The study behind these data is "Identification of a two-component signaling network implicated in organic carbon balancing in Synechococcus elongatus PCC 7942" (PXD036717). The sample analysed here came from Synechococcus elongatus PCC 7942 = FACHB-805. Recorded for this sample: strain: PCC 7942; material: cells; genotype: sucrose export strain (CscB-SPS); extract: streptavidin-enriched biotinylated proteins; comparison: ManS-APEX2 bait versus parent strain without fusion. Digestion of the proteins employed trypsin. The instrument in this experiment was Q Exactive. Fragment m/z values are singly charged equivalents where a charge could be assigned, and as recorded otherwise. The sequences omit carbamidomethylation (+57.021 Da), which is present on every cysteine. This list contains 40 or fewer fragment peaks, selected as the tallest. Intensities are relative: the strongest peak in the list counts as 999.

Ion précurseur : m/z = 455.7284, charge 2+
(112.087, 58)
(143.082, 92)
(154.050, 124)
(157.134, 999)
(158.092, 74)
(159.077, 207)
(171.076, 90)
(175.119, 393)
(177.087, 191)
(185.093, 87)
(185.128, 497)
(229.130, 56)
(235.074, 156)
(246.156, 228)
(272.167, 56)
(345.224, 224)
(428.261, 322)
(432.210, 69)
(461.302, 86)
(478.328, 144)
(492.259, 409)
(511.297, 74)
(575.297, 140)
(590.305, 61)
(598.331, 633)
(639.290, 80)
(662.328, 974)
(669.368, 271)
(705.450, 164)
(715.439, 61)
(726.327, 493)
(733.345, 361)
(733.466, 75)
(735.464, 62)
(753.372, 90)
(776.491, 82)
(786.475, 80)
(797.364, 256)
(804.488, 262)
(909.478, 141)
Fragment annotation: 175.119 = y1; 246.156 = y2; 345.224 = y3; 492.259 = y4; 639.290 = y5; 726.327 = y6; 797.364 = y7; 185.128 = b2; 158.092 = y1-NH3; 229.130 = y2-NH3; 428.261 = y4-CH4SO; 575.297 = y5-CH4SO; 662.328 = y6-CH4SO; 157.134 = a2; 159.077 = AS internal; 235.074 = SM(ox) internal; 112.087 = imm(R-NH3)
Assignment: LASM(ox)M(ox)VAR
Certainty: high, 99%
Chemical formula: C36H67N11O12S2
Theoretical neutral mass: 909.4412 Da
Precursor mass error: +1.1 ppm
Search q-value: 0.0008
Protein match: Small ribosomal subunit protein uS7 (rpsG, Q31PV3)
Residues the ladder does not order: none